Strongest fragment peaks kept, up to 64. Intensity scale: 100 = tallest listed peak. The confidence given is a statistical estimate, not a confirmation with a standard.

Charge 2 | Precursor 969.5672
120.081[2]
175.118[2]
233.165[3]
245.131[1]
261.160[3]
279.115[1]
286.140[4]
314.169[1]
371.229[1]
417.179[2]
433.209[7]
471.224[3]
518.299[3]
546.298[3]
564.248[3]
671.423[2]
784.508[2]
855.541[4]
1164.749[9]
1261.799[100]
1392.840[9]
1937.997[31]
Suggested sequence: FLGDLMPPVLAIIAQAIR
Confidence: confident, 99%
Modifications: none
Elemental formula: C91H152N22O22S
Theoretical neutral mass: 1937.1172 Da
Precursor error: +1.4 ppm
Explained intensity: 79%
Bonds covered: 9 of 17
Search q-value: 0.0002
Source protein: Vitellogenin (EOD39_12989, A0A662YPP2)
Fragment ions:
- y1+, 175.118
- y6+, 671.423
- y7+, 784.508
- y8+, 855.541
- y11+, 1164.749
- y12+, 1261.799
- y13+, 1392.840
- b2+, 261.160
- b4+, 433.209
- b5+, 546.298
- a2+, 233.165
- a5+, 518.299
- LM internal, 245.131
- LGD internal, 286.140
- GDLM internal, 417.179
- F immonium, 120.081

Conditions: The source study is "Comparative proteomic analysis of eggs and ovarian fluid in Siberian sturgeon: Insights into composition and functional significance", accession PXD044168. The sample material stems from Acipenser baerii. Cleaved with trypsin. For these measurements the instrument was Orbitrap Exploris 480.